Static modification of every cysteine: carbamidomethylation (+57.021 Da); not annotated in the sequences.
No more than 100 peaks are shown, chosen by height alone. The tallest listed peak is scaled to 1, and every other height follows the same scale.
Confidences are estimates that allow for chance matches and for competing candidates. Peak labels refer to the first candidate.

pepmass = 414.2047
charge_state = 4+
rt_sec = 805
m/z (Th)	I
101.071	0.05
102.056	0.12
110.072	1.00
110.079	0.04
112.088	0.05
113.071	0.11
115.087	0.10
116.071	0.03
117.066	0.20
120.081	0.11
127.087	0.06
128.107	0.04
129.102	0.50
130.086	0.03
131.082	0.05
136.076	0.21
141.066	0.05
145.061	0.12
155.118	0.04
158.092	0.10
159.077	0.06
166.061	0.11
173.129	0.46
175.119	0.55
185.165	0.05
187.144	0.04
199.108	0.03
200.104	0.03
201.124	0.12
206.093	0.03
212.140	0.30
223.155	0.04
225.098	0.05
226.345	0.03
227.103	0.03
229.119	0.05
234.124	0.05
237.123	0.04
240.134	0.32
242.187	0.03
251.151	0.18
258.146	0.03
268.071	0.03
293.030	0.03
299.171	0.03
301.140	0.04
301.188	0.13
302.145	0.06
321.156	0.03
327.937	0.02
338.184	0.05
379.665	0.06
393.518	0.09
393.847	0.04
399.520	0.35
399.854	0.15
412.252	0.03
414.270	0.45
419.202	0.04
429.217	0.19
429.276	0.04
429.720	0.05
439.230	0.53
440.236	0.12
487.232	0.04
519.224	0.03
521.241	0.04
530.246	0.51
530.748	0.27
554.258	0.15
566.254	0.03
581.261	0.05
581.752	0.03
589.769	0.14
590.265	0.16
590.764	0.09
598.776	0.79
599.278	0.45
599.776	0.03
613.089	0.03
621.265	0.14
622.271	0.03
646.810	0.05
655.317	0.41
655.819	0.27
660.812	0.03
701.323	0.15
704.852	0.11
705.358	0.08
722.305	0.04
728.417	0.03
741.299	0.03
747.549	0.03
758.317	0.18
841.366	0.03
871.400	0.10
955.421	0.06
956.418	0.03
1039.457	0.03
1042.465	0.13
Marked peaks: y1 +R = 175.12, y2 +Y = 338.18, y3 +T = 439.23, y4 +D = 554.26, y5 +F = 701.32, y6++ +R = 429.22, y8++ +SD = 530.25, y9++ +H = 598.78, y9+++ = 399.52, y10++ +I = 655.32, y11++ +V = 704.85, b2 +SG = 145.06, y1-NH3 = 158.09, y2-NH3 = 321.16, y7-NH3 = 955.42, y8-NH3 = 1042.47, y8-H2O++ = 521.24, y9-H2O++ = 589.77, y9-NH3++ = 590.27, y10-NH3++ = 646.81, a2 = 117.07, internal-GT-CO = 131.08, internal-GT-H2O = 141.07, internal-GT = 159.08, internal-TV-CO = 173.13, internal-TV = 201.12, internal-IH-CO = 223.16, internal-HS = 225.10, internal-GTV-H2O = 240.13, internal-IH = 251.15, internal-GTV = 258.15, internal-DRF = 419.20, H immonium = 110.07, R-NH3 immonium = 112.09, F immonium = 120.08, Y immonium = 136.08, y9+++ M+1 = 399.85, y6++ M+1 = 429.72, y3 M+1 = 440.24, y8++ M+1 = 530.75, y9-NH3++ M+1 = 590.76, y9++ M+1 = 599.28, y9++ M+2 = 599.78, y10++ M+1 = 655.82, y11++ M+1 = 705.36, y7-NH3 M+1 = 956.42
Shortlist:
* SGTVIHSDRFDTYR, 0.99
Elemental formula: C71H108N22O24 | Theoretical neutral mass: 1652.7907 Da | Precursor mass error: -0.6 ppm | Matched intensity: 70% | Bonds covered: 11 of 13 | Organism: Homo sapiens | Precursor neutral mass: 1652.790 Da

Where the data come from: The sample analysed here came from Homo sapiens. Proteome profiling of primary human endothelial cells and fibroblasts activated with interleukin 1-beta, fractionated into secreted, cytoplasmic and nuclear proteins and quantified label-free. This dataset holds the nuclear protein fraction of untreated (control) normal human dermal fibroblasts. Experimental condition: material: primary fibroblasts; treatment: untreated control; extract: nuclear protein fraction; method: LC-MS/MS Q Exactive, data-dependent, label-free. The protease used was trypsin. Fragmentation mode: HCD.